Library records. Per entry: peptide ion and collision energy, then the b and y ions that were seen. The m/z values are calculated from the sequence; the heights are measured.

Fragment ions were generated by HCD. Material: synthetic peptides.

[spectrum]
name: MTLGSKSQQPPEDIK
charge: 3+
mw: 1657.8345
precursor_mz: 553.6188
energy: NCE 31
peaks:
147.113:16 y(1)
233.095:37 b(2)
260.197:49 y(2)
349.690:12 y(6)^2
375.224:6 y(3)
403.201:1 b(4)
481.242:1 b(9)^2
504.266:3 y(4)
585.312:8 y(10)^2
601.319:23 y(5)
628.828:9 y(11)^2
657.338:53 y(12)^2
698.372:100 y(6)
705.360:11 b(7)
713.880:77 y(13)^2
764.404:51 y(14)^2
826.430:4 y(7)
833.419:3 b(8)
954.489:4 y(8)
961.477:4 b(9)
1041.521:17 y(9)
1169.616:1 y(10)
1313.670:3 y(12)

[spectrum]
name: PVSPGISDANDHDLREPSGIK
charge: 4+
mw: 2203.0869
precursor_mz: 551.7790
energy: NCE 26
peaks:
147.113:7 y(1)
159.113:1 y(3)^2
197.128:34 b(2)
260.197:1 y(2)
284.160:26 b(3)
317.218:1 y(3)
381.213:1 b(4)
384.544:2 y(10)^3
422.886:1 y(11)^3
438.235:24 b(5)
450.269:58 y(8)^2
460.900:2 y(12)^3
484.579:13 y(13)^3
501.303:3 y(5)
507.783:1 y(9)^2
522.922:4 y(14)^3
551.319:14 b(6)
551.932:28 y(15)^3
568.604:1 b(16)^3
576.312:12 y(10)^2
589.627:1 y(16)^3
595.775:1 b(12)^2
608.634:6 y(17)^3
630.346:1 y(6)
633.826:6 y(11)^2
638.351:1 b(7)
640.985:85 y(18)^3
648.973:1 b(19)^3
653.289:19 b(13)^2
669.996:100 y(19)^3
686.668:4 b(20)^3
690.847:17 y(12)^2
703.019:2 y(20)^3
726.365:18 y(13)^2
753.378:6 b(8)
783.879:20 y(14)^2
786.447:1 y(7)
827.395:52 y(15)^2
883.937:5 y(16)^2
899.531:1 y(8)
912.448:14 y(17)^2
960.974:3 y(18)^2
972.956:1 b(19)^2
1004.490:1 y(19)^2
1053.485:1 b(11)
1151.617:1 y(10)

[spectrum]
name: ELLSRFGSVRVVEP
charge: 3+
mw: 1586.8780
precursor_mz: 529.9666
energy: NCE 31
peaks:
116.071:81 y(1)
243.134:9 b(2)
245.113:2 y(2)
573.325:5 y(10)^2
599.351:2 y(5)
616.841:44 y(11)^2
622.859:2 b(11)^2
672.393:8 b(12)^2
673.383:100 y(12)^2
729.925:7 y(13)^2
736.915:39 b(13)^2
785.452:3 y(7)
842.473:2 y(8)
989.541:2 y(9)

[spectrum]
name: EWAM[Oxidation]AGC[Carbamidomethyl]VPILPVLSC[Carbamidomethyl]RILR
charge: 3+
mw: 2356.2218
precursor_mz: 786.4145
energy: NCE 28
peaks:
175.119:12 y(1)
316.129:8 b(2)
387.166:4 b(3)
534.202:4 b(4)
557.332:12 y(9)^2
605.239:4 b(5)
670.416:5 y(11)^2
718.942:94 y(12)^2
768.476:28 y(13)^2
848.492:31 y(14)^2
877.002:100 y(15)^2
912.521:92 y(16)^2
986.039:23 y(17)^2
1021.557:29 y(18)^2